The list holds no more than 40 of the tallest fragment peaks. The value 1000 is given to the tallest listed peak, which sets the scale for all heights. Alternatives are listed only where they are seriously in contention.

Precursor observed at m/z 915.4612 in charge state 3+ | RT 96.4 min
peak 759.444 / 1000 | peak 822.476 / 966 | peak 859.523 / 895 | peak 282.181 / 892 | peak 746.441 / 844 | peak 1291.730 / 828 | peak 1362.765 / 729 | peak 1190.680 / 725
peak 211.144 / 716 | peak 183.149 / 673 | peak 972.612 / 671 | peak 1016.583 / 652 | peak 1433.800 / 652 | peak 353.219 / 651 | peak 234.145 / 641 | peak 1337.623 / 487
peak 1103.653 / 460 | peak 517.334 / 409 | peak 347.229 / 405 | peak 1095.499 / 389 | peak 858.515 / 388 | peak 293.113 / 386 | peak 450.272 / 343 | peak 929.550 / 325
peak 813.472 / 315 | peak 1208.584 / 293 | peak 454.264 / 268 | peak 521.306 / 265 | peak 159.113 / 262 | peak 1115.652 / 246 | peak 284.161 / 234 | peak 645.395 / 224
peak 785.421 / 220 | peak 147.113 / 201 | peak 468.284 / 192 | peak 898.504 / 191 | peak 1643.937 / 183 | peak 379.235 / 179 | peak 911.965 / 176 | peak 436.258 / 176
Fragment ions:
| m/z | ion |
|---|---|
| 147.11 | y1+ +K |
| 759.44 | y7+ |
| 858.52 | y8+ +V |
| 929.55 | y9+ +A |
| 1016.58 | y10+ +S |
| 1115.65 | y11+ +V |
| 1095.50 | b10+ |
| 1208.58 | b11+ +L |
| 1337.62 | b12+ +E |
Proposed peptide: VDIDDHTDLALEYEVSAVPTVLAMK, probability 90%
Formula: C121H194N28O42S
Backbone bonds with an ion: 9 of 24
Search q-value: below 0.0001
Taxon: Bos taurus
Further peaks fit a co-eluting peptide: SVPLAATSMLITQGLISK (2+), giving y2+ 234.15, b3+ 284.16, y3+ 347.23, b5+ 468.28, y5+ 517.33, y6+ 645.40, y7+ 746.44, y8+ 859.52, y9+ 972.61, y10+ 1103.65, y11+ 1190.68, y12+ 1291.73, y13+ 1362.77, y14+ 1433.80, y16+ 1643.94

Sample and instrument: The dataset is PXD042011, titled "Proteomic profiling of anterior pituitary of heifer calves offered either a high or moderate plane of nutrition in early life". Taxonomy: Bos taurus. The study asks how an enhanced plane of nutrition in early life affects the anterior pituitary proteome of heifer calves. Calves were fed a high or moderate plane of nutrition from 3 to 21 weeks of age. Anterior pituitary tissue was then harvested for label-free proteomics. Sample conditions: material: anterior pituitary; time: 21 weeks of age. Protease used: trypsin. Fragmentation by HCD; spectra measured on Q Exactive HF.